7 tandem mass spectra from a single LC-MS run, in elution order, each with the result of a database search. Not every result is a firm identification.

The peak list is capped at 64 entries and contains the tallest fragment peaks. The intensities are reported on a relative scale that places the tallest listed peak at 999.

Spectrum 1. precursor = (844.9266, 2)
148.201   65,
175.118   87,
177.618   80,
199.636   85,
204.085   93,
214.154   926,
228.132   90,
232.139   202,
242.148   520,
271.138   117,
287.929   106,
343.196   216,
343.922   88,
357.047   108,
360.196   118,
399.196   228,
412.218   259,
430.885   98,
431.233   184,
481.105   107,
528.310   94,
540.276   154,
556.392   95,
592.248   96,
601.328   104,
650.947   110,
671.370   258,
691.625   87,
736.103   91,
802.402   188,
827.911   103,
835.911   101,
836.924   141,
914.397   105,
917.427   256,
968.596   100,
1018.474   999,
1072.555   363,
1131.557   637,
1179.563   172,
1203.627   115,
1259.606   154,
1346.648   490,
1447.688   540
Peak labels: {"y1": 175.118, "a2": 214.154, "y2": 232.139, "b2": 242.148, "b3": 343.196, "y3": 360.196, "b4-H2O": 412.218, "y4": 431.233, "b5-H2O": 540.276, "b6": 671.370, "y7": 802.402, "parent-H2O++": 835.911, "y8": 917.427, "y9": 1018.474, "y10": 1131.557, "y11": 1259.606, "y12": 1346.648, "y13": 1447.688}
Best candidate: [Carbamidomethyl]-ALTSQLTDEELAQGR [65%]

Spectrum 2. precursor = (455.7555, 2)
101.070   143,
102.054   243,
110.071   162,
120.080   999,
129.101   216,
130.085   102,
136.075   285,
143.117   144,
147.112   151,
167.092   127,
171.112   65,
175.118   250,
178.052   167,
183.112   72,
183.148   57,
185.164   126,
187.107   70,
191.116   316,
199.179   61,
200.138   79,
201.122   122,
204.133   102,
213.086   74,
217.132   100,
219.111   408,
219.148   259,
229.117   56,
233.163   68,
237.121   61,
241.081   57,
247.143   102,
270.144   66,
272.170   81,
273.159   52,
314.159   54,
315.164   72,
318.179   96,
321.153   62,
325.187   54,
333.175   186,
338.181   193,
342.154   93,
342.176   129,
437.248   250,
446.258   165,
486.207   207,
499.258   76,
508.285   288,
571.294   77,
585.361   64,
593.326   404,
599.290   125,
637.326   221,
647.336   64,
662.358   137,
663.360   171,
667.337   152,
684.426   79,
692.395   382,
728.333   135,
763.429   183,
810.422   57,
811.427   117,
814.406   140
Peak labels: {"imm. F": 120.080, "y1-H2O": 129.101, "y1-NH3": 130.085, "y1": 147.112, "a2": 191.116, "b2": 219.111, "y2-H2O": 315.164, "b3": 318.179, "y2": 333.175, "y3": 446.258, "y4": 593.326, "y5": 692.395, "y6": 763.429}
Best candidate: FAVFIE[Carbamidomethyl]K [75%]

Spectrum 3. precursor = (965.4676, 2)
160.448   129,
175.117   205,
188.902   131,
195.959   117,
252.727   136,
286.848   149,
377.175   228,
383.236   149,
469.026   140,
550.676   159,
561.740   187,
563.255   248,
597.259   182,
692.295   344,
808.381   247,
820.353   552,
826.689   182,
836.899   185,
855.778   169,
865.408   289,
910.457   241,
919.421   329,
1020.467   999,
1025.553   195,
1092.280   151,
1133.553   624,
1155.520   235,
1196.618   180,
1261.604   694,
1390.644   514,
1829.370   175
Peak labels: {"y1": 175.117, "y3": 377.175, "y4": 563.255, "y5": 692.295, "y13++": 808.381, "y6": 820.353, "y14++": 836.899, "y15++": 865.408, "b9": 910.457, "y7": 919.421, "y8": 1020.467, "y9": 1133.553, "y10": 1261.604, "y11": 1390.644}
Best candidate: SIGGPQEQITVQEWSDR [99%]
Mods: none
Chemical formula: C82H128N24O30

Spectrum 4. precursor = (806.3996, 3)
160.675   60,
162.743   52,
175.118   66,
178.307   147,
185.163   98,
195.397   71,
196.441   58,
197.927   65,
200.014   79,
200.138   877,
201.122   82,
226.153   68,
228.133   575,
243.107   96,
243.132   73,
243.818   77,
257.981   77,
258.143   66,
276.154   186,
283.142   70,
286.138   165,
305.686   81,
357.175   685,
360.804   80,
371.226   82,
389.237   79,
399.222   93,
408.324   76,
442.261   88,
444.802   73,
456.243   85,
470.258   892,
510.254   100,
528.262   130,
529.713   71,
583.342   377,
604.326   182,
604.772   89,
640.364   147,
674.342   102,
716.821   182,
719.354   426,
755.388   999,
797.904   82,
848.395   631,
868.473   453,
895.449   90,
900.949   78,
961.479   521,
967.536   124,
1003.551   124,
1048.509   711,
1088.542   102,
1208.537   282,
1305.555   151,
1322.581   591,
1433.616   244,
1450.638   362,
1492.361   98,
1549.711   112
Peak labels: {"a2": 200.138, "SL internal": 201.122, "b2": 228.133, "QN internal": 243.107, "EL internal": 243.132, "y2-H2O": 258.143, "y2": 276.154, "LGD internal": 286.138, "b3": 357.175, "y3-H2O": 371.226, "y3": 389.237, "LLGD internal": 399.222, "a4": 442.261, "DIVQ internal": 456.243, "b4": 470.258, "b5": 583.342, "y5": 604.326, "y10++": 604.772, "b6": 640.364, "y12-H2O++": 716.821, "y6": 719.354, "b7": 755.388, "y7": 848.395, "b8": 868.473, "y8": 961.479, "b9": 967.536, "y9": 1048.509, "y10": 1208.537, "y11-NH3": 1305.555, "y11": 1322.581, "y12-NH3": 1433.616, "y12": 1450.638, "y13": 1549.711}
Best candidate: [Carbamidomethyl]-AVELLGDIVQNC[Carbamidomethyl]SLEDSQIEK [70%]

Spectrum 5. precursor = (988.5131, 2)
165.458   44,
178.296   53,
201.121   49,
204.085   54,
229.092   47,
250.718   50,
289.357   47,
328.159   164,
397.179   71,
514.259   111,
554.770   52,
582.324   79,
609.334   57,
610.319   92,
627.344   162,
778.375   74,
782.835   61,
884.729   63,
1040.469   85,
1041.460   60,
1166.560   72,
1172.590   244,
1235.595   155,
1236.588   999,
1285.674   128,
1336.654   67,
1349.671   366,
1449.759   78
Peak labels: {"b2": 201.121, "NN internal": 229.092, "VNN internal": 328.159, "b6-H2O": 609.334, "b6-NH3": 610.319, "b6": 627.344, "y6": 778.375, "y8": 1040.469, "y10-CH4SO": 1172.590, "y10": 1236.588, "y11-CH4SO": 1285.674, "y11": 1349.671}
Best candidate: ISVNNVLPVFDN[Deamidated]LM[Oxidation]QQK [55%]; alternatively ISVNNVLPVFDNLM[Oxidation]QQ[Deamidated]K [15%]; alternatively ISVNNVLPVFDNLM[Oxidation]Q[Deamidated]QK [15%]
Too few site-determining ions to place the modification firmly.

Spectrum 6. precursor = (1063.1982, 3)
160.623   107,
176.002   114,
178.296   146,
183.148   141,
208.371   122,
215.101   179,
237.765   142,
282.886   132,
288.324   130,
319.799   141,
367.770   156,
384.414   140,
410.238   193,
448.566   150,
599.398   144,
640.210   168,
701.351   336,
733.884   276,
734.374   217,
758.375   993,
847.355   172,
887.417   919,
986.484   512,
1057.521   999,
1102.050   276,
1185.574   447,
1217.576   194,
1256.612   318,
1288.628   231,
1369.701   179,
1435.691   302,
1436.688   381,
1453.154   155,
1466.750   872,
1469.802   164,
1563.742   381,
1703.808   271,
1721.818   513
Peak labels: {"b2": 215.101, "PLAQ internal": 410.238, "y6": 701.351, "y14++": 733.884, "y7": 758.375, "y8": 887.417, "y9": 986.484, "y10": 1057.521, "y11": 1185.574, "b10": 1217.576, "y12": 1256.612, "b11": 1288.628, "y13": 1369.701, "b12": 1435.691, "b12 iso1": 1436.688, "y14": 1466.750, "b13": 1563.742, "b15-H2O": 1703.808, "b15": 1721.818}
Best candidate: DVVFNYLH[Carbamidomethyl]ATAFQGTPLAQAVEGPSENVR [65%]

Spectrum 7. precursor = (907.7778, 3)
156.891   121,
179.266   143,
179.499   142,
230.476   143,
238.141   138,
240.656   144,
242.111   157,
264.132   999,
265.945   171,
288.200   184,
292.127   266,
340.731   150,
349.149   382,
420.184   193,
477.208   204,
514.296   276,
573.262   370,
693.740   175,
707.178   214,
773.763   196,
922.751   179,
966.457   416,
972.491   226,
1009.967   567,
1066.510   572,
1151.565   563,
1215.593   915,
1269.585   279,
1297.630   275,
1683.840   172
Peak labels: {"a2": 264.132, "y2": 288.200, "b2": 292.127, "b3": 349.149, "b4": 420.184, "b5": 477.208, "y4": 514.296, "y16++": 966.457, "y8": 972.491, "y17++": 1009.967, "y18++": 1066.510, "y20++": 1151.565, "y22++": 1215.593, "y10": 1269.585}
Best candidate: [Carbamidomethyl]-AYGAGLLSSYGELLHC[Carbamidomethyl]LSEEPEIR [35%]

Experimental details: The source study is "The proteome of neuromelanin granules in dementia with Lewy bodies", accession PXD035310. Sampled organism(s): Homo sapiens. Digestion protease: trypsin. Acquisition: HCD on Orbitrap Fusion Lumos.